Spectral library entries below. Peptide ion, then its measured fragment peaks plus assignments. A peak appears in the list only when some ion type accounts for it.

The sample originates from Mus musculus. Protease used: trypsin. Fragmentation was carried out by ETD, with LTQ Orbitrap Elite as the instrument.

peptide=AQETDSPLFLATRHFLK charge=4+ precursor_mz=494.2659
217.130 36 c2
244.178 35 z2
346.170 49 c3
391.247 69 z3
393.231 51 z6^2+
428.750 38 z7^2+
447.221 100 c4
485.289 56 z8^2+
528.307 33 z4
558.831 29 z9^2+
559.328 29 z9^2+ isotope
562.251 40 c5
724.376 32 c13^2+
764.919 73 z13^2+
765.426 86 z13^2+ isotope
792.909 72 c14^2+
793.408 81 c14^2+ isotope
815.440 51 z14^2+
879.957 37 z15^2+
880.464 45 z15^2+ isotope
922.977 53 c16^2+
1006.485 39 c9
1190.592 28 c11
1191.593 35 c11 isotope
Confidence: 99%